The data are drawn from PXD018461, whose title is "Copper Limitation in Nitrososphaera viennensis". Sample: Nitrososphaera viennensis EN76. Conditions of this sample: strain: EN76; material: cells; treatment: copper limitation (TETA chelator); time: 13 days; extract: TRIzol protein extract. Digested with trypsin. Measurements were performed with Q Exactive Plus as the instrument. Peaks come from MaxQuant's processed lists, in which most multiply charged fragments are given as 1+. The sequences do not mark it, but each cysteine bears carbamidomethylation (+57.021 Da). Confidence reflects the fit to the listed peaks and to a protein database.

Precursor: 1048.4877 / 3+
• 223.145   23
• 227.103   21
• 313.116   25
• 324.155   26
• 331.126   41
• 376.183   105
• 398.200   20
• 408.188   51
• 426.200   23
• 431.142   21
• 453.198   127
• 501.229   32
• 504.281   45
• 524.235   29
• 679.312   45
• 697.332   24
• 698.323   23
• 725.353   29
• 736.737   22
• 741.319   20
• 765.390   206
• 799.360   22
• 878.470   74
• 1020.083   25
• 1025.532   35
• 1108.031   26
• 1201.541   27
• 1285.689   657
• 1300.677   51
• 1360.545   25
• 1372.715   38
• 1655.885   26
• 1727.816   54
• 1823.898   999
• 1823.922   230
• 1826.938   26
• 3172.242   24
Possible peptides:
* AVEGGSIEDADFEPPEEAFQFINFKNDK [probable]
Monoisotopic mass: 3142.4407 Da | Cleavages seen: 9 of 27 | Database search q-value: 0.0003 | Taxon: Nitrososphaera viennensis | Observed mass: 3142.441 Da | Stretches of unproven order: A1-S6, I7-A10, D11-E13, P14-A18, F19-Q20, N23-F24, N26-K28
Identified fragments:
• 223.145   23 ?
• 227.103   21 internal EP
• 313.116   25 ?
• 324.155   26 internal EPP
• 331.126   41 internal EGGS
• 376.183   105 y3
• 398.200   20 ?
• 408.188   51 ?
• 426.200   23 ?
• 431.142   21 internal EDAD
• 453.198   127 internal EPPE
• 501.229   32 b6
• 504.281   45 y4
• 524.235   29 internal PPEEA
• 679.312   45 ?
• 697.332   24 ?
• 698.323   23 ?
• 725.353   29 b8-H2O
• 736.737   22 ?
• 741.319   20 ?
• 765.390   206 y6
• 799.360   22 ?
• 878.470   74 y7
• 1020.083   25 ?
• 1025.532   35 y8
• 1108.031   26 y18 2+
• 1201.541   27 ?
• 1285.689   657 ?
• 1300.677   51 y10
• 1360.545   25 ?
• 1372.715   38 ?
• 1655.885   26 ?
• 1727.816   54 ?
• 1823.898   999 y15
• 1823.922   230 ?
• 1826.938   26 ?
• 3172.242   24 ?